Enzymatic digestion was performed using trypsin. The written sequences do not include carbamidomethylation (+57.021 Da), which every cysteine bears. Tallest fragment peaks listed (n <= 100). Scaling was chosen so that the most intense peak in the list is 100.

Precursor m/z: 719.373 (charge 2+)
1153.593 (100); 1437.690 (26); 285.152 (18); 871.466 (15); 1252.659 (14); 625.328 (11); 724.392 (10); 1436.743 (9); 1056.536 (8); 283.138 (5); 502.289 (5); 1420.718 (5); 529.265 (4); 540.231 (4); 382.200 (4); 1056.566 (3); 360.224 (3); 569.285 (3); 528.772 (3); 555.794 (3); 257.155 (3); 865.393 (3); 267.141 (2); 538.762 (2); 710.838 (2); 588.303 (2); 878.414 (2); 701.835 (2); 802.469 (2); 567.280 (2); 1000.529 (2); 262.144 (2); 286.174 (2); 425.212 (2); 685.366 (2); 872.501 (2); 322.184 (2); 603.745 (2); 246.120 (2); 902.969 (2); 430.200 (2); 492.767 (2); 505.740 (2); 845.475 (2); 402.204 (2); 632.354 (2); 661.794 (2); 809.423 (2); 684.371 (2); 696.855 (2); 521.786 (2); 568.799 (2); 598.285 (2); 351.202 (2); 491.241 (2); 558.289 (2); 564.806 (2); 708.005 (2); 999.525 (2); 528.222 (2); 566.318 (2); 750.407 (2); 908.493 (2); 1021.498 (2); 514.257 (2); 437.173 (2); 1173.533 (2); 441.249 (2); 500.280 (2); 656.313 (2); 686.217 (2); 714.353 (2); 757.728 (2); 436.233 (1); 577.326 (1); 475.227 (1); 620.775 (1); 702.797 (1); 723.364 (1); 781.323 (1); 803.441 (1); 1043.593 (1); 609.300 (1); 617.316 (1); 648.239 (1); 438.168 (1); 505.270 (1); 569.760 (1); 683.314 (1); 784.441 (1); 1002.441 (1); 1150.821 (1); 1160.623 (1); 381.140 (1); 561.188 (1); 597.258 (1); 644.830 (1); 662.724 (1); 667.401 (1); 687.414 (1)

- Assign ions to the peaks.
  y3 +YSR (425.212), y5 +SL (625.328), y6 +V (724.392), y7 +F (871.466), y7++ (436.233), y8 +Q (999.525), y9 +G (1056.536), y9++ (528.772), y10 +P (1153.593), y11 +V (1252.659), b3 +NAV (285.152), b4 +P (382.200), b6 +GQ (567.280), b7 +F (714.353), b3-H2O (267.141), a3 (257.155), int. PGQ (283.138)

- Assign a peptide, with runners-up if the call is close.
  NAVPGQFVSLYSR
Assignment confidence: 0.99

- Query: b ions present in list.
  b3, b4, b6 and b7.

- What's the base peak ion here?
  That peak, m/z 1153.593, is y10: the last 10 residues (PGQFVSLYSR), charge 1+.

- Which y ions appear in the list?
  y3, y5, y6, y7, y8, y9, y10 and y11.